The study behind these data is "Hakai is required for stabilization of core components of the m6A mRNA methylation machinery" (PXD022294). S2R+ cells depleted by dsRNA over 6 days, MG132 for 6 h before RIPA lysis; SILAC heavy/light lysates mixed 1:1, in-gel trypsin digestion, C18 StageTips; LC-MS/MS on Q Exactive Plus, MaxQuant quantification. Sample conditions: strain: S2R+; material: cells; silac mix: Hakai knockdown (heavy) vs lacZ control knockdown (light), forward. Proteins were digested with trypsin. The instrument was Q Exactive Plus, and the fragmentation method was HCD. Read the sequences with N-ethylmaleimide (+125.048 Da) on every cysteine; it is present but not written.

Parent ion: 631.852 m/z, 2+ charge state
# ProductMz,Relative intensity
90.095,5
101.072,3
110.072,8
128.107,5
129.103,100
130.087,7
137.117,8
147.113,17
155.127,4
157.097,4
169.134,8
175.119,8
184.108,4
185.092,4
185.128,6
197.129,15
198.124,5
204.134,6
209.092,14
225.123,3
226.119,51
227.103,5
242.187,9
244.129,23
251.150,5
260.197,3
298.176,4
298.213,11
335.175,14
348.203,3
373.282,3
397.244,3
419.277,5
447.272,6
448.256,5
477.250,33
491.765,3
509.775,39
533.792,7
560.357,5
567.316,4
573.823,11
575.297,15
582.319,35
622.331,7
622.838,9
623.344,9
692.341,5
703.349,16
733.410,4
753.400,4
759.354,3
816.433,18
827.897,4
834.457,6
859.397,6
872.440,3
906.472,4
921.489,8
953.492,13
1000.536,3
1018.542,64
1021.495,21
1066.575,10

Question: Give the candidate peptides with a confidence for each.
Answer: VPIHLQSAQNR (firm, 99%)

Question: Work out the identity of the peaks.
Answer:
- 101.072: imm. Q
- 110.072: imm. H
- 169.134: a2
- 175.119: y1
- 197.129: b2
- 348.203: PIH internal
- 419.277: a4
- 447.272: b4
- 477.250: y8(2+)
- 533.792: y9(2+)
- 560.357: b5
- 582.319: y10(2+)
- 623.344: p-NH3(2+)
- 703.349: y6
- 816.433: y7
- 953.492: y8
- 1066.575: y9
Probable second peptide in the scan: DKPSTASSDLIK (2+), giving y1 147.113, b2 244.129, y2 260.197, y3 373.282, y7 733.410, y8 834.457, y9 921.489, y10 1018.542